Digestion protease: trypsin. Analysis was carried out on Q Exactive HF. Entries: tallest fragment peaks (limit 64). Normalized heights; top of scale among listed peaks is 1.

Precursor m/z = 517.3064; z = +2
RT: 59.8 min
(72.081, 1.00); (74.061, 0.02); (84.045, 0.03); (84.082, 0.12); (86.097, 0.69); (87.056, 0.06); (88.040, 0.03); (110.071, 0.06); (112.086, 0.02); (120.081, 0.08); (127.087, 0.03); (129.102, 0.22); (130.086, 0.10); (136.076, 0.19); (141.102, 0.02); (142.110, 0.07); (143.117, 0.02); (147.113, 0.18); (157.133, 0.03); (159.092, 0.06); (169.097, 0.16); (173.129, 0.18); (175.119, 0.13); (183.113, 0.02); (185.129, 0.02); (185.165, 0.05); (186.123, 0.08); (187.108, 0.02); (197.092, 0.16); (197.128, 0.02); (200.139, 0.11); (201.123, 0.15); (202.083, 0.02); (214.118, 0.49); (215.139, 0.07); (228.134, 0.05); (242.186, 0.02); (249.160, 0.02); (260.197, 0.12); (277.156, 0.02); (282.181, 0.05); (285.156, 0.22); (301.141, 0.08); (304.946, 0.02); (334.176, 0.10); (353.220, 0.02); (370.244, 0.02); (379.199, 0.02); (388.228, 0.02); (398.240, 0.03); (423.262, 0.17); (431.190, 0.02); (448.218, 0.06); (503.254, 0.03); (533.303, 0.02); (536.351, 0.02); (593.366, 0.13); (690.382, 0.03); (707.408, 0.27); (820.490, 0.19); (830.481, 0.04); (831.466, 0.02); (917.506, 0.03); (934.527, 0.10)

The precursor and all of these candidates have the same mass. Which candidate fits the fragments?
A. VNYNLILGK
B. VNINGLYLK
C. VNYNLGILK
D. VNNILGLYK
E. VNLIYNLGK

B - VNINGLYLK.

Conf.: firm, 99%
Annotated peaks: [(72.081, "immonium V"), (84.082, "immonium K-NH3"), (86.097, "immonium L/I"), (87.056, "immonium N"), (129.102, "y1-H2O"), (130.086, "y1-NH3"), (136.076, "immonium Y"), (147.113, "y1"), (186.123, "a2"), (197.092, "b2-NH3"), (200.139, "internal NI-CO"), (214.118, "b2"), (228.134, "internal NI"), (242.186, "y2-H2O"), (249.160, "internal LY-CO"), (260.197, "y2"), (277.156, "internal LY"), (285.156, "internal ING"), (334.176, "internal GLY"), (398.240, "internal INGL"), (423.262, "y3"), (448.218, "internal NGLY"), (536.351, "y4"), (593.366, "y5"), (690.382, "y6-NH3"), (707.408, "y6"), (820.490, "y7"), (917.506, "y8-NH3"), (934.527, "y8")]